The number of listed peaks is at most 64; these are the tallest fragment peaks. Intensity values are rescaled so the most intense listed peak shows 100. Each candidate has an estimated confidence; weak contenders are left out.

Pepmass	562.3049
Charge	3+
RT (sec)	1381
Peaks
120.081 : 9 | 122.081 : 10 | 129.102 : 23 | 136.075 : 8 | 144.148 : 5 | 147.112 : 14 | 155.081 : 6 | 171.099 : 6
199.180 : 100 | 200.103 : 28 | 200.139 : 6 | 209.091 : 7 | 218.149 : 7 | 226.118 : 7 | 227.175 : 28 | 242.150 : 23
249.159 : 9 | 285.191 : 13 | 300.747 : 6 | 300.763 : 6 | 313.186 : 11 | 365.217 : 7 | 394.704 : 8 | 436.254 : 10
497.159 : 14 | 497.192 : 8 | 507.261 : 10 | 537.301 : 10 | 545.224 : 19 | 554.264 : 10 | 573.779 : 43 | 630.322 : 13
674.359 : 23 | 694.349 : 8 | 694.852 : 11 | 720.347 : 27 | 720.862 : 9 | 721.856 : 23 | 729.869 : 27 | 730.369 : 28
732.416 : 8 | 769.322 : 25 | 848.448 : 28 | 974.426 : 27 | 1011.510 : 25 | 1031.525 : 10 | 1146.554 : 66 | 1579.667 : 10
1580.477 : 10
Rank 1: LIAGAIDQQTHTAFAK
Confidence: near certain, 99%
Other contenders: none found
Calculated mass: 1683.8944 Da | Error: -0.9 ppm | Intensity explained: 62% | Bonds covered: 11 of 15 | Precursor neutral mass: 1683.893 Da
Fragment annotation: 120.081: imm(F) | 129.102: y1-H2O | 147.112: y1 | 199.180: a2 | 200.103: internal-AGA | 200.139: y2-H2O | 218.149: y2 | 227.175: b2 | 242.150: internal-IAG | 313.186: internal-IAGA | 365.217: y3 | 436.254: y4 | 507.261: y9-H2O 2+ | 537.301: y5 | 573.779: y10 2+ | 630.322: y11 2+ | 674.359: y6 | 694.349: y13 2+ | 694.852: y13 2+ isotope | 720.862: y14-H2O 2+ | 729.869: y14 2+ | 730.369: y14 2+ isotope | 1031.525: y9 | 1146.554: y10

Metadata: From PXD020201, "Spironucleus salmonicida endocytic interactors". Sample from Spironucleus salmonicida. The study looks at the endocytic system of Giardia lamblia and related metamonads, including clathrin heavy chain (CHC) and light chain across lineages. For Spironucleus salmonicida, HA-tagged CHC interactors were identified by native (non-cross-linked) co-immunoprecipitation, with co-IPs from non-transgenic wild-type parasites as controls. Recorded for this sample: extract: native anti-HA co-immunoprecipitation eluate. Cleaved with trypsin. Instrument of acquisition: Orbitrap Fusion Lumos.